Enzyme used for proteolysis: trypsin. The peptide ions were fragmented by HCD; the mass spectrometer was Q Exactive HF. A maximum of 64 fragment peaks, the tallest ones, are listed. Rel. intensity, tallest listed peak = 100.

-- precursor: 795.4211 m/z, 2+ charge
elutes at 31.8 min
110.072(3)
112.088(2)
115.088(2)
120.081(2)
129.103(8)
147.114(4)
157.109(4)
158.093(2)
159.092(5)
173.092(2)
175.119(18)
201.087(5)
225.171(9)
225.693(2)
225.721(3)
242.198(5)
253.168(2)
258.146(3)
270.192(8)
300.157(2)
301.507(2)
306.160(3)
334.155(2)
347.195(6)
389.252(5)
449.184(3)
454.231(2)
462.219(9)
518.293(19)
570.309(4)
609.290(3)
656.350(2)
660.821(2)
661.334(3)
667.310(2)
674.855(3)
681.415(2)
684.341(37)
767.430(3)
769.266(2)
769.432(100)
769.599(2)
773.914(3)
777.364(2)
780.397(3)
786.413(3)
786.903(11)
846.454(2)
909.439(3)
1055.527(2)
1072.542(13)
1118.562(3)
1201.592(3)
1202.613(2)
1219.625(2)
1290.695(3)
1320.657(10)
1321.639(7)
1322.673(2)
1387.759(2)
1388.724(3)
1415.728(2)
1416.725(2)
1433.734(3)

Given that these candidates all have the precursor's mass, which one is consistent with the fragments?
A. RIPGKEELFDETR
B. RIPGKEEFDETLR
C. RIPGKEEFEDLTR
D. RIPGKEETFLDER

Choose B, RIPGKEEFDETLR. Matched b and y ions per candidate: 10 for A, 13 for B, 11 for C and 9 for D.

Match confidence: almost certain, 99%
Peak labels:
y4 518.293
y1 175.119
b9 1072.542
prec-NH3++ 786.903
y11 1320.657
b2 270.192
a2 242.198
y3 389.252
y1-H2O 157.109
prec-H2O++ 786.413
y6 780.397
y7 909.439
b10 1201.592
y12 1433.734
y11++ 660.821
y1-NH3 158.093
b2-NH3 253.168
immonium R-NH3 112.088
b9-NH3 1055.527
immonium F 120.081
y12-NH3 1416.725
b12 1415.728
b6 681.415